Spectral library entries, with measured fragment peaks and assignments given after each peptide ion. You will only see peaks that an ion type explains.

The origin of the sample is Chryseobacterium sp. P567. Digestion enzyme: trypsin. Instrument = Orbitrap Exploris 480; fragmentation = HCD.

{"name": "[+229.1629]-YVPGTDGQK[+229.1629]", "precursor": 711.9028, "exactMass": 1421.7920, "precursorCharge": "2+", "Mz": [136.076,230.170,365.238,376.275,393.233,457.251,464.307,466.257,492.302,504.333,515.790,561.355,676.384,702.897,703.391,834.451,862.446,913.492,914.480,931.503,1030.575,1047.530], "h": [5.1,100.0,12.9,30.2,51.2,2.1,14.0,6.0,47.9,3.1,1.8,26.3,4.2,5.3,16.8,6.4,11.2,3.7,2.4,61.7,10.2,6.7], "label": ["Imm-Y","whole tag","a1","y1","b1","y7-H2O++","a2","y7++","b2","y2","y8++","y3","y4","precursor-H2O++","precursor-NH3++","y6","b6","y7-H2O","y7-NH3","y7","y8","b8"]}
Estimated confidence: confident